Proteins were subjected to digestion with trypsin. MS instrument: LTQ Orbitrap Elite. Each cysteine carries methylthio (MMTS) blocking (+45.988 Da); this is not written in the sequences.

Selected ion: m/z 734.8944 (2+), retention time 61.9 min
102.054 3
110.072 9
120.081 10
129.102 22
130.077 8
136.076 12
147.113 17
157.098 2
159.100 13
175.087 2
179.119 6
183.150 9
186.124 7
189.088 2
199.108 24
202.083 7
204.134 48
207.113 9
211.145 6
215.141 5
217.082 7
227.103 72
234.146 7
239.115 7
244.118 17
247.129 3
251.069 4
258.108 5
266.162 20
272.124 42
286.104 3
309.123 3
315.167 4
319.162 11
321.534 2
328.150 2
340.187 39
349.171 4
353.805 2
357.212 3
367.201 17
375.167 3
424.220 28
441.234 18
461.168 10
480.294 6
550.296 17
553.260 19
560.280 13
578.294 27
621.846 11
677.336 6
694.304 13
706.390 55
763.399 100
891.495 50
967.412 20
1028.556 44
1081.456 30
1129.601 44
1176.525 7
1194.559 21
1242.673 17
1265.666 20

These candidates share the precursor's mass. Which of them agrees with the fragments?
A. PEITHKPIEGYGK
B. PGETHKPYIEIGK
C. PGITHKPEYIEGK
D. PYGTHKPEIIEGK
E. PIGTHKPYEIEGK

Answer: A (PEITHKPIEGYGK). Matched ions (b and y): 16 for A, 3 for B, 3 for C, 3 for D and 4 for E.

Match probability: 99%
Assigned peaks:
102.054,imm(E)
110.072,imm(H)
129.102,y_1-H2O
136.076,imm(Y)
147.113,y_1
183.150,internal PI-CO
186.124,y_2-H2O
199.108,a_2
204.134,y_2
211.145,internal PI
215.141,internal IT
227.103,b_2
239.115,internal TH
266.162,internal HK
340.187,b_3
367.201,y_3
424.220,y_4
441.234,b_4
480.294,internal ITHK
550.296,a_5
553.260,y_5
560.280,b_5-H2O
578.294,b_5
621.846,y_11++
706.390,b_6
763.399,y_7
891.495,y_8
1028.556,y_9
1129.601,y_10
1265.666,b_11